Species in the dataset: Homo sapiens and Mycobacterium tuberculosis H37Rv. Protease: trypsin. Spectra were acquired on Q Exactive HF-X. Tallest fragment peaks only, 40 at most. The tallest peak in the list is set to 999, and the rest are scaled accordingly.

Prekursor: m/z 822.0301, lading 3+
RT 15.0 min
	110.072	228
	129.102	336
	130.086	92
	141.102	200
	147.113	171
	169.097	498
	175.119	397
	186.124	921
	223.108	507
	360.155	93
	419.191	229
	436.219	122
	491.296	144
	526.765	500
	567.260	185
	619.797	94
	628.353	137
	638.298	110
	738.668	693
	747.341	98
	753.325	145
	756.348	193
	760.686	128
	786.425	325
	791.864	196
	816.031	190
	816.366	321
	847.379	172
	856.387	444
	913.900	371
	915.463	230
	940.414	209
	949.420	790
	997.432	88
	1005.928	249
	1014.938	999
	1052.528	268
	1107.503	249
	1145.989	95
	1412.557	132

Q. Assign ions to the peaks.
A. 175.119 y1 +R, 491.296 y4 +STK, 628.353 y5 +H, 786.425 y7 +GT, 915.463 y8 +E, 1052.528 y9 +H, 526.765 y9++, 619.797 y11++ +AD, 756.348 y14++ +GSE, 791.864 y15++ +A, 856.387 y16++ +E, 913.900 y17++ +D, 949.420 y18++ +A, 1014.938 y19++ +M, 1107.503 y20++ +K[Carbamidomethyl], 738.668 y20+++, 436.219 b3 +SYK[Carbamidomethyl], 567.260 b4 +M, 638.298 b5 +A, 753.325 b6 +D, 1412.557 b13, 747.341 y14-H2O++, 847.379 y16-H2O++, 940.414 y18-H2O++, 1005.928 y19-H2O++, 419.191 b3-NH3, 223.108 a2, 816.031 parent-H2O+++, 110.072 immonium H, 816.366 parent-H2O+++ isotope

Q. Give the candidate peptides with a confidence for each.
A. SYK[Carbamidomethyl]MADEAGSEADHEGTHSTKR - high, 90%